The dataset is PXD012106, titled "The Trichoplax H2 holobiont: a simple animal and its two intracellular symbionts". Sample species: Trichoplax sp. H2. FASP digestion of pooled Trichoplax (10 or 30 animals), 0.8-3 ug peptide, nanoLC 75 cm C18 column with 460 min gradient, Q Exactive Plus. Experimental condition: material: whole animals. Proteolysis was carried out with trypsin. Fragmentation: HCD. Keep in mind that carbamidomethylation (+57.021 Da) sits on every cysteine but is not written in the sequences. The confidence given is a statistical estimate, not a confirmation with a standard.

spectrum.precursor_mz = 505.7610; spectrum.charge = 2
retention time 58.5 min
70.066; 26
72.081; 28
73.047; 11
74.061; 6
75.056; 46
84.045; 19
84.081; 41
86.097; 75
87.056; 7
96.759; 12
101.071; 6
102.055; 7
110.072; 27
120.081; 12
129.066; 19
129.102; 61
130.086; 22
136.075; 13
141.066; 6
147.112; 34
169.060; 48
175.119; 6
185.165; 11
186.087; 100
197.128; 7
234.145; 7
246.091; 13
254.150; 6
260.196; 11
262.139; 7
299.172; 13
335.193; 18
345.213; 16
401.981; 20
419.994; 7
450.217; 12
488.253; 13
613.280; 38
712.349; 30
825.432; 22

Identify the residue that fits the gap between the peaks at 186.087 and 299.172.
Observed 113.085, residue mass 113.084, matched to leucine or isoleucine (L/I).

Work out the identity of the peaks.
147.11	y1
234.15	y2
335.19	y3
450.22	y4
613.28	y5
712.35	y6
825.43	y7
186.09	b2
299.17	b3
129.10	y1-H2O
130.09	y1-NH3
169.06	b2-NH3
72.08	immonium V
74.06	immonium T
84.05	immonium Q-NH3
84.08	immonium K-NH3
86.10	immonium L/I
101.07	immonium Q
136.08	immonium Y

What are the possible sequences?
GQIVYDTSK
Probability correct: 99%

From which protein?
GDP-L-fucose synthase (TRIADDRAFT_14880, B3RSB0, Trichoplax adhaerens), residues 257 to 265.

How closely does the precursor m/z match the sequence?
Using the theoretical m/z of 505.7613, one obtains an error of -0.6 ppm.

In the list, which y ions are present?
y1, y2, y3, y4, y5, y6 and y7.

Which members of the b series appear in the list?
b2 and b3.